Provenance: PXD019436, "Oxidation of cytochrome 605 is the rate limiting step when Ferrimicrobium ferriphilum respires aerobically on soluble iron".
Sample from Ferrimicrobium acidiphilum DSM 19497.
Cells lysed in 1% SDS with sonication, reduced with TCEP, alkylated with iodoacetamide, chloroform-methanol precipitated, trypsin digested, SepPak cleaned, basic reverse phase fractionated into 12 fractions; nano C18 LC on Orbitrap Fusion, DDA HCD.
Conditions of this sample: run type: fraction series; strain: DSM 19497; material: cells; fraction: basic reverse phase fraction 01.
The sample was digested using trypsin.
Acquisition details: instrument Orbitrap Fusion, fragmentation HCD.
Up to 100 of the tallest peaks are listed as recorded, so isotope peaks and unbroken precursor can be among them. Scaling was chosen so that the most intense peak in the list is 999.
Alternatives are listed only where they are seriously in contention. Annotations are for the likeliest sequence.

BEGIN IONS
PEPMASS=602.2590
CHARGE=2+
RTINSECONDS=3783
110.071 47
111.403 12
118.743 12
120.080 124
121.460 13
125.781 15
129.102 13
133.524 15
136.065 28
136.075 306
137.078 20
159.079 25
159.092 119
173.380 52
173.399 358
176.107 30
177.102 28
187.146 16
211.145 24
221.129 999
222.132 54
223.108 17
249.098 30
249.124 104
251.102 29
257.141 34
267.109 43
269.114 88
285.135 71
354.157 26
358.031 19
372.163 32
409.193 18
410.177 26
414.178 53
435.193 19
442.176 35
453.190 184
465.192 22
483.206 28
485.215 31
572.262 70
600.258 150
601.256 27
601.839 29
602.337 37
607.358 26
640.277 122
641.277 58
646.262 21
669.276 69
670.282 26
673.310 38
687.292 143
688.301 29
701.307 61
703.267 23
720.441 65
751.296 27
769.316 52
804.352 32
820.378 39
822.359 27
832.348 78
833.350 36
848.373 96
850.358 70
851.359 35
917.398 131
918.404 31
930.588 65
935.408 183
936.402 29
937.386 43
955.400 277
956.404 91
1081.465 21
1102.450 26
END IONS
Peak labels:
a2: 221.129
imm Y: 136.075
y7: 955.400
int(WEH): 453.190
b7: 935.408
int(FWEH): 600.258
b7-H2O: 917.398
imm F: 120.080
y5: 640.277
imm W: 159.092
b2: 249.124
b6: 848.373
y7 isotope: 956.404
y2: 269.114
int(HF): 285.135
b5: 701.307
y5 isotope: 641.277
a2 isotope: 222.132
int(EHF): 414.178
y6: 769.316
imm H: 110.071
y7-H2O: 937.386
int(EH): 267.109
a6: 820.378
a5: 673.310
int(HF-CO): 257.141
b7-H2O isotope: 918.404
int(EH-H2O): 249.098
y2-H2O: 251.102
int(FWEH) isotope: 601.256
y6-H2O: 751.296
y8: 1102.450
imm Y isotope: 137.078
Best hit: TFWEHFSYS (confidence 0.99)
Calculated mass: 1202.5033 Da | Error: +0.1 ppm | Matched intensity: 67% | Neutral mass: 1202.503 Da | Termini: one end was not made by the enzyme | Residues the ladder does not order: Y8-S9